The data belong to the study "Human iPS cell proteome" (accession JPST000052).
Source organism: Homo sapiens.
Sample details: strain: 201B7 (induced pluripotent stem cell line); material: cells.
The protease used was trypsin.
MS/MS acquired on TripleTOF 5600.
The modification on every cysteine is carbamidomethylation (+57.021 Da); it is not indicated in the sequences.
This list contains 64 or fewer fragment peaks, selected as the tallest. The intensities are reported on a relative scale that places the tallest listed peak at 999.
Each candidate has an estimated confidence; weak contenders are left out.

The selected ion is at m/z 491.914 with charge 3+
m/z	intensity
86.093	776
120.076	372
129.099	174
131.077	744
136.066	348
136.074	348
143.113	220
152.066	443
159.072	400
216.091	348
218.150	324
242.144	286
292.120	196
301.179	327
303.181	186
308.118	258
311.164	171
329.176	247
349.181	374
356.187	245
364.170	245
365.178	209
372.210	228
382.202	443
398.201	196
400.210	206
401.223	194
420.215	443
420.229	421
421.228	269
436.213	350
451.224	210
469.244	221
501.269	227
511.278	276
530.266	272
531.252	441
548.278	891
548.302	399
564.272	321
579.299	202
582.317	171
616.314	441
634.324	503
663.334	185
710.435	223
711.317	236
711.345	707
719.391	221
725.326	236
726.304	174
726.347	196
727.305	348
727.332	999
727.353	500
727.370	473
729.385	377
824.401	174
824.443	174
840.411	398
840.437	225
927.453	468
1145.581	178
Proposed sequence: SAGLAFSLYQAM[Oxidation]AK
How sure: almost certain
Mods: oxidation on M12 | Formula: C66H104N16O20S | Calculated monoisotopic mass: 1472.7334 Da | Intensity explained: 23% | Backbone bonds with an ion: 7 of 13 | Taxon: Homo sapiens | Neutral mass: 1472.720 Da | Order not shown by the fragments: S1-L4, A5-F6, Q10-A11, A13-K14
Ion assignments: [(634.324, "b_7+"), (727.353, "y_6+"), (927.453, "y_8+"), (382.202, "b_5-H2O+"), (616.314, "b_7-H2O+"), (729.385, "b_8-H2O+"), (136.074, "Imm-Y"), (218.150, "y_2+"), (564.272, "y_5+"), (329.176, "b_4+"), (364.170, "y_6++"), (840.437, "y_7+"), (365.178, "y_3+"), (1145.581, "y_10+")]